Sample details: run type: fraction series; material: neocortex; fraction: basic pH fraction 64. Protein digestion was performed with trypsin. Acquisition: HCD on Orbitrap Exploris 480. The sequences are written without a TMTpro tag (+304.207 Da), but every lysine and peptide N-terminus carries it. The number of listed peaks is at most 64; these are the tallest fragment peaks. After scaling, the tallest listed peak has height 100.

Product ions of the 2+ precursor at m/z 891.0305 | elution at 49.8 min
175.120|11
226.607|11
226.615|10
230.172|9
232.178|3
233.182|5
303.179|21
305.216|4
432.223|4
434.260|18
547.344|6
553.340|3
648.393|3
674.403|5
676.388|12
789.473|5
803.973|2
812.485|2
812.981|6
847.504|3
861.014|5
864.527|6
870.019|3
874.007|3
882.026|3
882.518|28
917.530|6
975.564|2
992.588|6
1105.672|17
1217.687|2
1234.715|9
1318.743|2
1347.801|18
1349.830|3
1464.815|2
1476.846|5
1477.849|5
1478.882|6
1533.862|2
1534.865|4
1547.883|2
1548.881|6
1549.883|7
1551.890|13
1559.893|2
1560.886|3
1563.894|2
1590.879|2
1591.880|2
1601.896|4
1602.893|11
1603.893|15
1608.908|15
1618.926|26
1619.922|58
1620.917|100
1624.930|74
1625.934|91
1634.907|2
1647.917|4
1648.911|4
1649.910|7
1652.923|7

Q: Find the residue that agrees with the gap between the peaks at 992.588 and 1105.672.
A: For a gap of 113.084, the match is leucine or isoleucine (L/I), with residue mass 113.084.

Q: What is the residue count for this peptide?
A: Peptide length = 9 residues.

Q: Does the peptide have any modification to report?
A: None to report.

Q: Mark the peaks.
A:
  175.120 y1 +R
  303.179 y2 +Q
  432.223 y3 +E
  864.527 y4 +K
  992.588 y5 +Q
  1105.672 y6 +L
  553.340 y6^2+
  1234.715 y7 +E
  1347.801 y8 +L
  674.403 y8^2+
  434.260 b1 +E
  547.344 b2 +L
  676.388 b3 +E
  789.473 b4 +L
  917.530 b5 +Q
  1349.830 b6 +K
  1478.882 b7 +E
  803.973 b8^2+ +Q
  847.504 y4-NH3
  975.564 y5-NH3
  1217.687 y7-NH3
  648.393 a3
  882.026 p-H2O^2+
  882.518 p-NH3^2+
  305.216 tag ion

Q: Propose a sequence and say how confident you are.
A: ELELQKEQR
Match confidence: secure

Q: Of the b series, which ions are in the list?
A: b1, b2, b3, b4, b5, b6, b7 and b8.

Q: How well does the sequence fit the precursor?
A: The m/z calculates to 891.0243, so the error is +7.0 ppm.